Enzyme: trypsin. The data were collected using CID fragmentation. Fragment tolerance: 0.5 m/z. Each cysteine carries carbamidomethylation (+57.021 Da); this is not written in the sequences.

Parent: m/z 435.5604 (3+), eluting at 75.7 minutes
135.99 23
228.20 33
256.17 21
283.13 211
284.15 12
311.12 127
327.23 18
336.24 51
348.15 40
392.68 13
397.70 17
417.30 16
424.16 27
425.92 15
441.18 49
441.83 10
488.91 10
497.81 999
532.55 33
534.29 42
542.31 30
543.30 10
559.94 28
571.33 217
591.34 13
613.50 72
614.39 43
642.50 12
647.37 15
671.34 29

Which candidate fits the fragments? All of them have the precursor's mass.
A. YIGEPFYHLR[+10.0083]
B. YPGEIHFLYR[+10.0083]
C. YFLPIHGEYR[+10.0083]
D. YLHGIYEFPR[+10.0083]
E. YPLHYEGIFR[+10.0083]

C (YFLPIHGEYR[+10.0083]). How many b and y ions match? 2 for A, 3 for B, 10 for C, 2 for D and 3 for E.

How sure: near certain, 99%
Peaks accounted for: a2 (283.13), b2 (311.12), y5²⁺ (336.24), y2 (348.15), b3 (424.16), y7²⁺ (441.18), y8²⁺ (497.81), y4 (534.29), y9²⁺ (571.33), y5 (671.34)